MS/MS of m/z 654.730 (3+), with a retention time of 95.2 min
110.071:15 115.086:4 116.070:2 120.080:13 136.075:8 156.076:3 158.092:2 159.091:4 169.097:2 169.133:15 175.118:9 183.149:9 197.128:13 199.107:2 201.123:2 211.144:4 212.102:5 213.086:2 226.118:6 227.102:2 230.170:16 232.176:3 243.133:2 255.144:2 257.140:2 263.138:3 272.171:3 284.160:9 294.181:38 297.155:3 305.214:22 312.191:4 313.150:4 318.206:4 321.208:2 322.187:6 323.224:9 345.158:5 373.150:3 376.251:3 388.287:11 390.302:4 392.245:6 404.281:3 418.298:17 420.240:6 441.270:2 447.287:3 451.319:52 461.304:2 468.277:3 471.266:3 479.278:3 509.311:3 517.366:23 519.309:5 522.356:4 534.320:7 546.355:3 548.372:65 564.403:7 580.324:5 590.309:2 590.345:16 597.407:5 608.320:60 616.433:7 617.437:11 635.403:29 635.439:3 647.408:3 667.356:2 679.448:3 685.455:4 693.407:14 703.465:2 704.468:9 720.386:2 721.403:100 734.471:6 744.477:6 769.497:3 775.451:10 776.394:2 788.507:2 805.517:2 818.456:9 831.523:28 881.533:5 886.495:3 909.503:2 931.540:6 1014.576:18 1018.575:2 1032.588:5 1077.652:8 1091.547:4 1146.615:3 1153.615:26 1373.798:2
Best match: (+304.21)-SSELPLTVPVSPK(+304.21)
Probability: 0.99
Modifications: a TMTpro tag on the N-terminus and a TMTpro tag on K13
Molecular formula: C77[13C]14H154N16[15N]4O26
Theoretical neutral mass: 1961.1694 Da
Bonds covered: 12 of 12
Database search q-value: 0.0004
Protein match: Targeting protein for Xklp2 (Tpx2, A2APB8)
Precursor neutral mass: 1961.168 Da
Residues the ladder does not order: none
Identified fragments: y1 = 451.319; y2 = 548.372; y3 = 635.403; y3^2+ = 318.206; y4 = 734.471; y5 = 831.523; b1 = 392.245; b2 = 479.278; b3 = 608.320; b4 = 721.403; b5 = 818.456; b6 = 931.540; b7 = 1032.588; b3-H2O = 590.309; b7-H2O = 1014.576; a3 = 580.324; a4 = 693.407; internal VP-CO = 169.133; internal LP-CO = 183.149; internal VP = 197.128; internal TV = 201.123; internal LP = 211.144; internal EL = 243.133; internal PVS = 284.160; internal PLT-H2O = 294.181; internal PLT = 312.191; cleaved tag = 305.214
Apparently also in the isolation window: (+304.21)-DVAPQAPVHFLVIPR (3+, m/z 655.05): y1 = 175.118; y2 = 272.171; b2 = 519.309; b3 = 590.345; y5 = 597.407; y6 = 744.477; y7 = 881.533; b6 = 886.495; y9 = 1077.652; y12 = 1373.798

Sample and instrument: Taxonomy: Mus musculus. Proteolysis: trypsin. Acquisition was done on Orbitrap Fusion Lumos.